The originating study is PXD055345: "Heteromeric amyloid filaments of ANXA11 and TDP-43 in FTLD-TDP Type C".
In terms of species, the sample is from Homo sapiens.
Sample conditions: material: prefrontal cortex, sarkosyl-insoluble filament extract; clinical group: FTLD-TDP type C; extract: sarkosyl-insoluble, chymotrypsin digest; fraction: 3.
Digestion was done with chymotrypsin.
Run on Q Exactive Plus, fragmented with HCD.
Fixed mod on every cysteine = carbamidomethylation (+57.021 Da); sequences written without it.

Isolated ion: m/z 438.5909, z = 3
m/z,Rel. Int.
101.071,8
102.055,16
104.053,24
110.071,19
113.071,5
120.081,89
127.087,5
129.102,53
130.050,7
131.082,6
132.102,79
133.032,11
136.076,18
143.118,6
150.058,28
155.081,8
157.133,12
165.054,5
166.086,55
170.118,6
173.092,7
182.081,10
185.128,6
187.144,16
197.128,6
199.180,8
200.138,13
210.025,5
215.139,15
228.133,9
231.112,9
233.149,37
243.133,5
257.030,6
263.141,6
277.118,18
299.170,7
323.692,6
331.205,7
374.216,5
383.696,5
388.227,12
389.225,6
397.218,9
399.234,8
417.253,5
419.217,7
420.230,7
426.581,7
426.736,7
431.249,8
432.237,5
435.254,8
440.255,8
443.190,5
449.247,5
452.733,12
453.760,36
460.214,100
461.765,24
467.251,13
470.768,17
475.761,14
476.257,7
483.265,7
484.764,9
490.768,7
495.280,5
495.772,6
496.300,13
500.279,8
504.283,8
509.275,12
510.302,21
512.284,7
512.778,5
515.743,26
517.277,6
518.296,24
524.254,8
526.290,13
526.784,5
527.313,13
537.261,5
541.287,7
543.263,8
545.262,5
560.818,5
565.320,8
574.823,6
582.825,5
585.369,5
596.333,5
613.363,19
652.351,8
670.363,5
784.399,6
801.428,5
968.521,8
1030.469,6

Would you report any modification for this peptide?
Nope.

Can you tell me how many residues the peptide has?
Number of residues: 12.

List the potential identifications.
1) EANRAKNLAITL [0.99]

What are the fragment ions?
a1 = 102.06, y1 = 132.10, a2 = 173.09, y2-H2O = 215.14, y2 = 233.15, b7-H2O++ = 383.70, b8++ = 449.25, b9-H2O++ = 475.76, b9-NH3++ = 476.26, b9++ = 484.76, b5-H2O = 524.25, b11-H2O++ = 582.83, b6-H2O = 652.35, b6 = 670.36, b7 = 784.40, b9 = 968.52

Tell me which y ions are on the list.
y1 and y2.

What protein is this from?
Formin-like protein 3 (FMNL3, Q8IVF7), residues 640 to 651 (not unique: other genes encoding it, 2).

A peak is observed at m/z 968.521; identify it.
It is b9 at m/z 968.521: the first 9 residues (EANRAKNLA), charge 1+.

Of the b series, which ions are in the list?
b6, b7, b8 and b9.